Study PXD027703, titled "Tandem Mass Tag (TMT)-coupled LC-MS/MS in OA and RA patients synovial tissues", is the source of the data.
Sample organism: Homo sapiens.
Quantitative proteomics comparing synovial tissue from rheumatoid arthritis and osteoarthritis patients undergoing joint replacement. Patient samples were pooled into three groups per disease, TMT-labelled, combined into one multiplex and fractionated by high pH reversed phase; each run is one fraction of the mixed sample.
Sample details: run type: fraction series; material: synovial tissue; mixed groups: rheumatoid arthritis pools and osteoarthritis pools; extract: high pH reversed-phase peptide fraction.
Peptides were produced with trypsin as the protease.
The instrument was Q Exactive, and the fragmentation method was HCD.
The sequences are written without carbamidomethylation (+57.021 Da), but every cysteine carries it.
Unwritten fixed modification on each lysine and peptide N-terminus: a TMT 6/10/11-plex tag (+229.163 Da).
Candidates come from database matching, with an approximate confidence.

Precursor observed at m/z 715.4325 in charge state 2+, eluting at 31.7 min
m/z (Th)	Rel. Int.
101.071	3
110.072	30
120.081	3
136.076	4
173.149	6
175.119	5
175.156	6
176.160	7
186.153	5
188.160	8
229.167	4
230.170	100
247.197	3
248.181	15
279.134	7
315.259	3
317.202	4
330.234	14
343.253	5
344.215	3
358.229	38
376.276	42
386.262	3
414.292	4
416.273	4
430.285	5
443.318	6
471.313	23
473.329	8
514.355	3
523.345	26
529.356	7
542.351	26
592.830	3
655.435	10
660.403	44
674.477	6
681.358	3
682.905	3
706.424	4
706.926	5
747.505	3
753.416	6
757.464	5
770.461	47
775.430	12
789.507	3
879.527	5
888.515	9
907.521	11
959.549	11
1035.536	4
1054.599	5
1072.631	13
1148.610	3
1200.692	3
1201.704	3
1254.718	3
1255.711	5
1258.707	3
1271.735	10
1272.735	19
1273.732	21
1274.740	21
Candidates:
1. QLALDHFK (0.99)
Mods: only the fixed ones; Elemental formula: C61[13C]8H110N14[15N]2O16; Theoretical neutral mass: 1428.8495 Da; Precursor error: +0.7 ppm; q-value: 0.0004; From protein: Atlastin-3 (ATL3, Q6DD88); Protein's organism: Homo sapiens; Neutral mass: 1428.850 Da
Peak assignments: 376.276 (y1); 523.345 (y2); 660.403 (y3); 775.430 (y4); 888.515 (y5); 959.549 (y6); 1072.631 (y7); 358.229 (b1); 471.313 (b2); 542.351 (b3); 655.435 (b4); 770.461 (b5); 907.521 (b6); 330.234 (a1); 443.318 (a2); 514.355 (a3); 879.527 (a6); 706.424 (parent-H2O^2); 101.071 (imm. Q); 110.072 (imm. H); 120.081 (imm. F); 230.170 (cleaved tag); 706.926 (parent-H2O^2 13C)